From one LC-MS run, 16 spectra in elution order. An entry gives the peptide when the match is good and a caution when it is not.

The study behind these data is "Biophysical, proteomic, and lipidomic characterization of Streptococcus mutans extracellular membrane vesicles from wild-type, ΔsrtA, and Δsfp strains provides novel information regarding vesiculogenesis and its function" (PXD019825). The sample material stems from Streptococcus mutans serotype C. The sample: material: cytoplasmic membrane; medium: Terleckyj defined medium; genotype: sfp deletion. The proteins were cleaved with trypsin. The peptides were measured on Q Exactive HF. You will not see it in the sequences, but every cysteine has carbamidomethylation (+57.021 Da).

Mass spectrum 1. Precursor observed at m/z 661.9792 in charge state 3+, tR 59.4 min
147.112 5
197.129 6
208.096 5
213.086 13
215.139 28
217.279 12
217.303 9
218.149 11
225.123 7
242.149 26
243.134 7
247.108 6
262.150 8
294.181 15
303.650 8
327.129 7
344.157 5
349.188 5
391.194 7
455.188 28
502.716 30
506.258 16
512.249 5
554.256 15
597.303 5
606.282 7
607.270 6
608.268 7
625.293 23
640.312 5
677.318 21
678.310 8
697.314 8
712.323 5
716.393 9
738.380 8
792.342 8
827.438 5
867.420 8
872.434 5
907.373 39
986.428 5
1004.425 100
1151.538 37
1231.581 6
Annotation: y2 +SR 262.150 | y3 +E 391.194 | y5 +TN 606.282 | y6 +A 677.318 | y7 +D 792.342 | y8 +N[Deamidated] 907.373 | y9 +P 1004.425 | y9^2+ 502.716 | b2 +EI 243.134 | b7 697.314 | b9 +VA 867.420 | b2-18 225.123 | a2 215.139 | internal PD 213.086 | internal PDGG 327.129 | internal PDGGQ 455.188 | internal PDGGQV 554.256
Top hit: EIPDGGQVAIPN[Deamidated]DATNESR
Reliability: 40%

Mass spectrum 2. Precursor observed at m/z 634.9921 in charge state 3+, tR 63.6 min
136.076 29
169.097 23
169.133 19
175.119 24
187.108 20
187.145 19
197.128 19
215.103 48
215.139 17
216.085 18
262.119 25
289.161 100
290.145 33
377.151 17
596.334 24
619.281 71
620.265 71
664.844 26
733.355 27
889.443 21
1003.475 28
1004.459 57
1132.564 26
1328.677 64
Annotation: y1 +R 175.119 | y2 +N[Deamidated] 290.145 | y5 +TND 620.265 | y6 +I 733.355 | y8 +GV 889.443 | y9 +D 1004.459 | y10 +K 1132.564 | y12 +PV 1328.677 | y12^2+ 664.844 | b2 +VD 215.103 | a2 187.108 | internal VP-28 169.133 | internal IT-28 187.145 | internal VP 197.128 | internal IT 215.139 | internal FN 262.119
Top hit: VDFNVPVKDGVITNDN[Deamidated]R
Reliability: 50%
Other possibilities: VDFNVPVKDGVITN[Deamidated]DNR (confidence 45%)
Too few site-determining ions to place the modification firmly.

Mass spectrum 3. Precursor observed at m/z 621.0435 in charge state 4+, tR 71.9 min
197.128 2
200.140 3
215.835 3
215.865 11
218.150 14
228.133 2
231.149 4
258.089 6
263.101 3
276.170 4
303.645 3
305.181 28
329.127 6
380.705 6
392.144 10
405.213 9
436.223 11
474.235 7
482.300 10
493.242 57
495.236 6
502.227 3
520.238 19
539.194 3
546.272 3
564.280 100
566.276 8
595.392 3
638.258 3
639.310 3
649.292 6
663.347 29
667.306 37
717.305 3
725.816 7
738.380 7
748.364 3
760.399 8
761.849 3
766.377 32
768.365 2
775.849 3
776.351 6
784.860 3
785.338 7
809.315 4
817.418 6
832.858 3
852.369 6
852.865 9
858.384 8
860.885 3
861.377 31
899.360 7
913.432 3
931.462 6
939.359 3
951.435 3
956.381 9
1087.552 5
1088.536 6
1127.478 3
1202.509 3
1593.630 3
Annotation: y2 +AK 218.150 | y3 +S 305.181 | y4 +M 436.223 | y5 +G 493.242 | y6 +A 564.280 | y7 +V 663.347 | y8 +P 760.399 | y8^2+ 380.705 | y9 +G 817.418 | y10 +N 931.462 | y12 +GV 1087.552 | y16^2+ 784.860 | y17^2+ +F 858.384 | b2 +KF 276.170 | b3 +E 405.213 | b4 +D 520.238 | b5 +F 667.306 | b6 +V 766.377 | b7 +F 913.432 | b13^2+ 775.849 | b14^2+ +N 832.858 | b15^2+ +G 861.377 | y2-18 200.140 | y6-18 546.272 | y16-17^2+ 776.351 | b4-18 502.227 | b5-18 649.292 | b6-18 748.364 | b12-18^2+ 717.305 | b15-18^2+ 852.369 | b15-17^2+ 852.865 | a5 639.310 | a6 738.380 | internal PV 197.128 | internal VAG 228.133 | internal DF 263.101 | internal FED 392.144
Top hit: KFEDFVFNDN[Deamidated]HGVNGPVAGMSAK
Reliability: 40%
Other possibilities: KFEDFVFN[Deamidated]DNHGVNGPVAGMSAK (confidence 40%); KFEDFVFNDNHGVN[Deamidated]GPVAGMSAK (confidence 5%)
Too few site-determining ions to place the modification firmly.

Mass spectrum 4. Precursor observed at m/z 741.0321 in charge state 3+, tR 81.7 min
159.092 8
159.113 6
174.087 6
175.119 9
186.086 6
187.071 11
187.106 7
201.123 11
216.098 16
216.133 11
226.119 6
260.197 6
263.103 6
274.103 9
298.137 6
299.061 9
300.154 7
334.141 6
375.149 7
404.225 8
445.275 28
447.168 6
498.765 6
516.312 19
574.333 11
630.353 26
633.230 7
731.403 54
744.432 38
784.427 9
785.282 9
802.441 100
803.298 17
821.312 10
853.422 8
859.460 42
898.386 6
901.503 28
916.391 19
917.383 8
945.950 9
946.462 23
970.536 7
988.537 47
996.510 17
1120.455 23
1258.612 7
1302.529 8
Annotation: none made
Top hit: unidentified

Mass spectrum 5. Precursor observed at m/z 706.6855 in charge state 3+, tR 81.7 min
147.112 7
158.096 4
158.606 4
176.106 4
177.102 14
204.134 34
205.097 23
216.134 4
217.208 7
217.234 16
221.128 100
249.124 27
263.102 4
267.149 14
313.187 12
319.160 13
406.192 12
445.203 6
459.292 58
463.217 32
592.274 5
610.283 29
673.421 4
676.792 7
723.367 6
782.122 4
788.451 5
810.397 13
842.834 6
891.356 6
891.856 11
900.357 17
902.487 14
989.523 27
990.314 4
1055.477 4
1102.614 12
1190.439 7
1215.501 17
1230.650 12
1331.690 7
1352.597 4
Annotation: y1 +K 147.112 | y4 +PSK 459.292 | y6 +TL 673.421 | y7 +N[Deamidated] 788.451 | y8 +N 902.487 | y9 +S 989.523 | y10 +L 1102.614 | y12 +GA 1230.650 | y13 +T 1331.690 | b2 +TF 249.124 | a2 221.128 | internal SK 216.134 | internal FD 263.102 | internal PSK 313.187
Top hit: TFFFDETGALSNN[Deamidated]TLPSKK
Reliability: 95%
Molecular formula: C96H144N22O32 | Matched intensity: 48%

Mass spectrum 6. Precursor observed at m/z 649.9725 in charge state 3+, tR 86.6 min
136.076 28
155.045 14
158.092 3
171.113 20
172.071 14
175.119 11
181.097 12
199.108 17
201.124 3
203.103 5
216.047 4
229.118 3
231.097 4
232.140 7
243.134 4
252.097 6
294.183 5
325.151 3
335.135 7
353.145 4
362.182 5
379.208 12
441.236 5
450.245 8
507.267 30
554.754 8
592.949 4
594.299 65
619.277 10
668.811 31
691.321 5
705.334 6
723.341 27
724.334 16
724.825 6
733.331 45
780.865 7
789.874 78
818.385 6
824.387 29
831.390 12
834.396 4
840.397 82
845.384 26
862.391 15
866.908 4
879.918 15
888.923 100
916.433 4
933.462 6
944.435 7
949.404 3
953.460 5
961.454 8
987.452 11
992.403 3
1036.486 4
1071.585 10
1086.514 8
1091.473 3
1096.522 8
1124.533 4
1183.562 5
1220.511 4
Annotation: y1 +R 175.119 | y2 +G 232.140 | y3 +F 379.208 | y4 +A 450.245 | y5 +G 507.267 | y6 +S 594.299 | y7 +E 723.341 | y8 +T 824.387 | y9 +Y 987.452 | y10 +V 1086.514 | y11^2+ +E[Cation:Na] 619.277 | y12^2+ +V 668.811 | y13^2+ +E 733.331 | y14^2+ +L 789.874 | y15^2+ +T 840.397 | y16^2+ +P 888.923 | y16^3+ 592.949 | b2 +GN 172.071 | b8 862.391 | b9 +V 961.454 | y1-17 158.092 | y7-18 705.334 | y11-17 1220.511 | y13-17^2+ 724.825 | y14-18^2+ 780.865 | y15-18^2+ 831.390 | y16-18^2+ 879.918 | b2-17 155.045 | b3-17 252.097 | b4-17 353.145 | b9-17 944.435 | a8 834.396 | a9 933.462 | internal PT-28 171.113 | internal PT-18 181.097 | internal PT 199.108 | internal EV-28 201.124 | internal TE-28 203.103 | internal EV 229.118 | internal TE 231.097 | internal LE 243.134 | internal PTLE 441.236 | immonium Y 136.076
Top hit: GNPTLEVEVYTESGAFGR, carrying a sodium ion in place of a proton (+21.982 Da) at an undetermined site
Reliability: 90%

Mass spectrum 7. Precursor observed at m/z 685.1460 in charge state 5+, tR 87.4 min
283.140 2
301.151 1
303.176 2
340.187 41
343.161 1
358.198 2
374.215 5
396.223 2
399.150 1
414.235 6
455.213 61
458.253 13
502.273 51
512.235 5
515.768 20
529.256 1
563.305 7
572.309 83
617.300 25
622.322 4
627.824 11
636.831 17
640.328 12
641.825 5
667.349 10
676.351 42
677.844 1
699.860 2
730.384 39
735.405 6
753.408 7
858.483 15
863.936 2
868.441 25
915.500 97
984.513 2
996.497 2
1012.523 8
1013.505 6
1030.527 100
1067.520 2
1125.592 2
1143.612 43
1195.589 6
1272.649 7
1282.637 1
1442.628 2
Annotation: y19^2+ 1013.505 | b12 1282.637 | b12^2+ 641.825 | b20^2+ 1030.527 | b22^2+ +IL 1143.612 | b6-18 730.384 | internal VEN 343.161
Top hit: DKKNYVGVSSFGIGGTNVHVILESDLSVENDK picked at isotope +1
Reliability: 30%
Other possibilities: DKKNYVGVSSFGIGGTNVHVILESDLSVEN[Deamidated]DK (confidence 15%)
A deamidated peptide is hard to tell from a heavier isotope of the unmodified one.

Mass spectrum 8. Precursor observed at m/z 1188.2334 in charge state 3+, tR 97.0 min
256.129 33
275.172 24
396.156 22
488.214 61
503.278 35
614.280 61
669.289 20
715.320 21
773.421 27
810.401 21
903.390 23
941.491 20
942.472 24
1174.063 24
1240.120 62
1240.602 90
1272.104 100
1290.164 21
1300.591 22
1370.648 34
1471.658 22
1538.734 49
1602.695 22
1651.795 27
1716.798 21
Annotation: y3 +AGK 275.172 | y5 +EV 503.278 | y7 +RN 773.421 | y12 1370.648 | y13 +T 1471.658 | y14 +M 1602.695 | y22^2+ 1174.063 | y24^2+ +PV 1272.104 | y15-64 1651.795 | b3-18 256.129 | b6-18 669.289 | b8-18 903.390 | b17-18 1716.798
Top hit: TATYSYYAVPVAGSSDTLLMTAYM[Oxidation]TN[Deamidated]RNEVAGK
Reliability: 80%
Other possibilities: TATYSYYAVPVAGSSDTLLMTAYM[Oxidation]TNRN[Deamidated]EVAGK (confidence 5%)
Too few site-determining ions to place the modification firmly.

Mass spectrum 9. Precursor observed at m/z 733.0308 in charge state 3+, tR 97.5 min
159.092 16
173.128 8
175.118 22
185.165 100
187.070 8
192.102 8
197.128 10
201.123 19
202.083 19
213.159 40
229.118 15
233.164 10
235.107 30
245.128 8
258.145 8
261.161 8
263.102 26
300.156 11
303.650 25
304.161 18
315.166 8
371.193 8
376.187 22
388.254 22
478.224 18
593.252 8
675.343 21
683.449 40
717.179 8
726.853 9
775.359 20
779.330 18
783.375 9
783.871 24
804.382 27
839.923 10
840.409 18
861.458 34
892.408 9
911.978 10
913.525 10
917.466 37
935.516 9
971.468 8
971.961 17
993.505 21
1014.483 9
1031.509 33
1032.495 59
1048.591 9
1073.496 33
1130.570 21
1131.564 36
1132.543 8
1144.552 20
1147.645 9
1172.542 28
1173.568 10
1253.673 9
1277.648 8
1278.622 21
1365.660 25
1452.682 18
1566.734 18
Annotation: y1 +R 175.118 | y2 +E 304.161 | y5 +NKE 675.343 | y6 +E 804.382 | y7 +L 917.466 | y8 +N[Deamidated] 1032.495 | y9 +V 1131.564 | y10 +F 1278.622 | y11 +S 1365.660 | y12 +S 1452.682 | y12^2+ 726.853 | y13 +N 1566.734 | y13^2+ 783.871 | y14^2+ +L 840.409 | y16^2+ +DF 971.468 | b4 371.193 | y8-18 1014.483 | y13-17^2+ 775.359 | internal AID 300.156 | internal LNS 315.166 | internal IDF 376.187 | y16^2+ isotope 971.961
Top hit: AAIDFLNSSFVN[Deamidated]LENKEER
Reliability: 95%
Molecular formula: C96H149N25O34 | Matched intensity: 37%

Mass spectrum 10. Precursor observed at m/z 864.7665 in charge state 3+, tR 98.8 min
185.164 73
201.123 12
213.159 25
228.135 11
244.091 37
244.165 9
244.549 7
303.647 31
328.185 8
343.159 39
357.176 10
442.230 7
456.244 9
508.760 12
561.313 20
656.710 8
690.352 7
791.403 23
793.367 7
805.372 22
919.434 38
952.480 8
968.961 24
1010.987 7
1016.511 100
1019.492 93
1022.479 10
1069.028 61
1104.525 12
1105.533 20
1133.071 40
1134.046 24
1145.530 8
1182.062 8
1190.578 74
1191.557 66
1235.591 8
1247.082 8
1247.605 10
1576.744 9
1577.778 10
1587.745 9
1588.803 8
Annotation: y4 561.313 | y5 +E 690.352 | y6 +T 791.403 | y8 +PQ 1016.511 | y8^2+ 508.760 | y16^2+ 919.434 | y17^2+ +V 968.961 | y18^2+ +T 1019.492 | y19^2+ +V 1069.028 | y22^2+ +DGA 1190.578 | b2 +VL 213.159 | b3 +D 328.185 | b5 +GA 456.244 | y18-17^2+ 1010.987 | y22-17^2+ 1182.062 | a2 185.164 | internal VT 201.123 | internal GAV 228.135 | internal DGA 244.091 | internal DGAV 343.159 | internal LDGA 357.176
Top hit: VLDGAVTVLDAQSGVEPQTETVWR with a sodium ion in place of a proton (+21.982 Da) (unlocalised)
Reliability: 40%

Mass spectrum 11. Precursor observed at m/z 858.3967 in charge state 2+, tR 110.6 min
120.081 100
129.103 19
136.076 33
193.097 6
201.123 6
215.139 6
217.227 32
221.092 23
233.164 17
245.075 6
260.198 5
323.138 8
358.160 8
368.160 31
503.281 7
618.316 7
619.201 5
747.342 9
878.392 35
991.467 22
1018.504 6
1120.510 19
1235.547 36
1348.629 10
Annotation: y2 +LK 260.198 | y4 +NE 503.281 | y5 +N[Deamidated] 618.316 | y6 +E 747.342 | y7 +M 878.392 | y8 +I 991.467 | y9 +E 1120.510 | y10 +D 1235.547 | y11 +I 1348.629 | b2 +YG 221.092 | b3 +F 368.160 | y1-18 129.103 | a2 193.097 | internal DE 245.075 | internal IDE 358.160 | immonium F 120.081 | immonium Y 136.076
Top hit: YGFIDEIMEN[Deamidated]NELK
Reliability: 95%
Molecular formula: C76H114N16O27S | Matched intensity: 83%

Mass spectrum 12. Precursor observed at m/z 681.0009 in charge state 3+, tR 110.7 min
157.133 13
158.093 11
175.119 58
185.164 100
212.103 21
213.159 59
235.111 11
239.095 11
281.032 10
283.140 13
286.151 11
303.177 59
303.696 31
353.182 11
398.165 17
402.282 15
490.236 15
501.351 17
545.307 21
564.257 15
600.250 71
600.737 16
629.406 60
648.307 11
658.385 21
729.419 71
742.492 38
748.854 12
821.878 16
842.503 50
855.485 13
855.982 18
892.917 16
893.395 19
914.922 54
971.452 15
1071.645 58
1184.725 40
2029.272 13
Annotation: y1 +R 175.119 | y2 +Q 303.177 | y4 +IE 545.307 | y5 +I 658.385 | y6 +A 729.419 | y7 +I 842.503 | y11^2+ 648.307 | y14^2+ +FAE 821.878 | y16^2+ +AD 914.922 | y17^2+ +L 971.452 | b2 +VL 213.159 | y1-17 158.093 | y2-17 286.151 | a2 185.164
Top hit: VLADFAEATQDIAIIEQR plus a calcium ion in place of two protons (+37.947 Da), site not determined
Reliability: 90%

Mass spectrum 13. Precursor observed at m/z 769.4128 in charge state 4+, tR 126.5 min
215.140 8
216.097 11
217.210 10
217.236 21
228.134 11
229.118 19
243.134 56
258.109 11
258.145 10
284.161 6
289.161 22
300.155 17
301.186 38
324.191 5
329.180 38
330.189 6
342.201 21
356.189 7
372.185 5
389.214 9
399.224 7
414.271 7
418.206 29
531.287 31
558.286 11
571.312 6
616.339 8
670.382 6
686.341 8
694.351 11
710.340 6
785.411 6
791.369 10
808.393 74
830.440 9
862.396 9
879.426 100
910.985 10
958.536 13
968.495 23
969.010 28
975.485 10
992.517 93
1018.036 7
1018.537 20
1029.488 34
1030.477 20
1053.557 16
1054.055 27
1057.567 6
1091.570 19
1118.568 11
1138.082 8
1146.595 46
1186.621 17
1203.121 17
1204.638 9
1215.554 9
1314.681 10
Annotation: none made
Top hit: no confident match

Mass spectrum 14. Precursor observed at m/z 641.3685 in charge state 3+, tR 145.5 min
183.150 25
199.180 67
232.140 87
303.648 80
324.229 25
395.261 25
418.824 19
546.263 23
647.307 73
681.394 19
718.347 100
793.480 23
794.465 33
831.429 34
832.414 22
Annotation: y2 +GR 232.140 | y5 +QAN[Deamidated] 546.263 | y6 +T 647.307 | y7 +A 718.347 | y8 +L 831.429 | b7 794.465 | a2 199.180 | internal LPI 324.229
Top hit: LIDELPIIALLATQAN[Deamidated]GR
Reliability: 90%
Molecular formula: C86H148N22O27 | Matched intensity: 67%

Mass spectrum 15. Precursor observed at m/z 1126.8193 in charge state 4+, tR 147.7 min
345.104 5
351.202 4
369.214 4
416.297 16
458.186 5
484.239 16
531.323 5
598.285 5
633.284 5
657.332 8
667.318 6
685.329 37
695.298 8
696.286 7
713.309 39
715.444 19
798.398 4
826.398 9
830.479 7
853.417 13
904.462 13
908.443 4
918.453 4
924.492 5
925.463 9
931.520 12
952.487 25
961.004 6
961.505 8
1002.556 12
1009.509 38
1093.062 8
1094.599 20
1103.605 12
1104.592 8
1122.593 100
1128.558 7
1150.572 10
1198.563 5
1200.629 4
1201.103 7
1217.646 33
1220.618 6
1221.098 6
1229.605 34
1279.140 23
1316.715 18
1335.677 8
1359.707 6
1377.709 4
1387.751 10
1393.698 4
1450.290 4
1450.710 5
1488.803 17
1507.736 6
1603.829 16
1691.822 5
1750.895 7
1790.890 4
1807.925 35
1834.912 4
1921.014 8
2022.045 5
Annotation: y3 +KIR 416.297 | y4 +D 531.323 | y6 +AL 715.444 | y7 +D 830.479 | y8 +T 931.520 | y9 +A 1002.556 | y10 +T 1103.605 | y11 +N 1217.646 | y12 +V 1316.715 | y13 +A 1387.751 | y14 +T 1488.803 | y15 +D 1603.829 | y16 +F 1750.895 | y17 +G 1807.925 | y17^2+ 904.462 | y18 +I 1921.014 | y18^2+ 961.004 | y19 +T 2022.045 | y20^2+ +Y 1093.062 | y21^2+ +D 1150.572 | y22^2+ +T 1201.103 | y23^2+ +G 1229.605 | y24^2+ +V 1279.140 | y25^2+ +I 1335.677 | y28^2+ +DND 1507.736 | y32^2+ 1691.822 | b6 685.329 | b8 +PA 853.417 | b9 +V 952.487 | b10 +G 1009.509 | b11 +L 1122.593 | b14 +PGT 1377.709 | y11-17 1200.629 | y17-17 1790.890 | y23-17^2+ 1221.098 | b6-18 667.318 | b11-18 1104.592 | b14-18 1359.707 | a6 657.332 | a9 924.492 | a11 1094.599 | internal DND 345.104 | internal LPGT 369.214 | internal IDND 458.186 | internal PGTID 484.239 | internal PGTIDN 598.285 | y18^2+ isotope 961.505
Top hit: LTEHGFPAVGLPGTIDNDIVGTDYTIGFDTAVNTATDALDKIR
Reliability: 90%
Molecular formula: C199H311N51O68 | Matched intensity: 84%

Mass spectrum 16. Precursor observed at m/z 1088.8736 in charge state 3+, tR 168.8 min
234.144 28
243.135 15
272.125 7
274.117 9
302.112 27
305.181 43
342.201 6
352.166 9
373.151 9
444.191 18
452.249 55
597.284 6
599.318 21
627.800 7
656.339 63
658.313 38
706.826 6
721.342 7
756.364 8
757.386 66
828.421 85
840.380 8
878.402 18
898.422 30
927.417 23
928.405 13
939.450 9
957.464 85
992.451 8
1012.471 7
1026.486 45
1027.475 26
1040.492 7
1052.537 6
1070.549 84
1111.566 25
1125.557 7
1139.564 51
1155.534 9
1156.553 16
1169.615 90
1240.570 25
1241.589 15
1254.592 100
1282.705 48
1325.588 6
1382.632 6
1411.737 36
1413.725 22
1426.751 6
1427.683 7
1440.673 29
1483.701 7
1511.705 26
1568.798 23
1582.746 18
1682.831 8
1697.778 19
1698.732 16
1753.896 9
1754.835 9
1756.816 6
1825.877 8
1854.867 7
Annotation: none made
Top hit: no peptide assigned